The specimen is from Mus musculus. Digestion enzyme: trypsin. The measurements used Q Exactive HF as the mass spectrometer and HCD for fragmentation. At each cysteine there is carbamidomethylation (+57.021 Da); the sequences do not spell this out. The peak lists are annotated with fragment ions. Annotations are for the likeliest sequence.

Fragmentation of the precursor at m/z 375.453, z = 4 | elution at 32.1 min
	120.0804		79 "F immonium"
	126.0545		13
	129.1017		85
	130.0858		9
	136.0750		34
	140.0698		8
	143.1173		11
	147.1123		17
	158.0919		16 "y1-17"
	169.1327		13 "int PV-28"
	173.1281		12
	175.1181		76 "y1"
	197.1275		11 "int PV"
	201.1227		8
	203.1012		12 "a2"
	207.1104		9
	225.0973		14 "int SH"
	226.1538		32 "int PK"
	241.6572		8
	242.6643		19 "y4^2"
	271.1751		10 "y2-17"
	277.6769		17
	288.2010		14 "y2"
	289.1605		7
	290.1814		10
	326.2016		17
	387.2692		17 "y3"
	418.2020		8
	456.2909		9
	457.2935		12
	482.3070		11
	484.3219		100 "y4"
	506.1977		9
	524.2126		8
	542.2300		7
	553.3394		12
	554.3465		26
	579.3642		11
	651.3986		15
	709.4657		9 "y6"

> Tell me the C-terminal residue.
Arginine (R).

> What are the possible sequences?
TESHSTFPKPVLR
Match confidence: 99%

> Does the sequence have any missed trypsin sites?
Missed cleavages: none.